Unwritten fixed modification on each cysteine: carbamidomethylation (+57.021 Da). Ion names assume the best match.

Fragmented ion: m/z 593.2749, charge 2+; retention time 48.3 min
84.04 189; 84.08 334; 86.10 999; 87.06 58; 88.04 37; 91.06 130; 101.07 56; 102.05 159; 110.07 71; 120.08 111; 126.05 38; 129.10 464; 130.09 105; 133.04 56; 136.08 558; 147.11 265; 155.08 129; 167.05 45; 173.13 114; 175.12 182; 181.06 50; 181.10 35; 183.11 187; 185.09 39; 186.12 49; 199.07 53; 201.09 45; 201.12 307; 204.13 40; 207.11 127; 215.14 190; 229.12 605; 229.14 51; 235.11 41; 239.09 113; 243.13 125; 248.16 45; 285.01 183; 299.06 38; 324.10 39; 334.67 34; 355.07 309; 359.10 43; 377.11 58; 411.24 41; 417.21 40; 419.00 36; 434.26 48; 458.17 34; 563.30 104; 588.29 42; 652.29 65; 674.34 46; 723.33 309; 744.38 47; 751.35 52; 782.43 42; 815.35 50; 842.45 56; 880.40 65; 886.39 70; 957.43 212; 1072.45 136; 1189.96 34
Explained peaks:
147.11  y1 +K
248.16  y2 +T
434.26  y4 +SV
563.30  y5 +E
723.33  y6 +C
886.39  y7 +Y
957.43  y8 +A
1072.45  y9 +D
229.12  b2 +LD
129.10  y1-18
130.09  y1-17
201.12  a2
207.11  internal AY-28
235.11  internal AY
324.10  internal YC
359.10  internal CES-18
377.11  internal CES
84.04  E-18 immonium
84.08  K-17 immonium
86.10  L/I immonium
88.04  D immonium
102.05  E immonium
133.04  C(cam) immonium
136.08  Y immonium
Sequence: LDAYCESVTK (prob. 0.99)
Explained intensity: 63% | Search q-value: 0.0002 | Source protein: V-type proton ATPase subunit C (MEDL_39104, A0A8S3T543) | Residues: 31-40 | Protein's organism: Mytilus edulis | Precursor neutral mass: 1184.535 Da

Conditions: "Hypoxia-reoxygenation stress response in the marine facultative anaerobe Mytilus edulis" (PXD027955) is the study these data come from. The sample was prepared from Mytilus edulis. Sample details: material: digestive gland mitochondria; extract: phosphoprotein enrichment; treatment: normoxic control. Cleavage enzyme: trypsin. The instrument used was Q Exactive.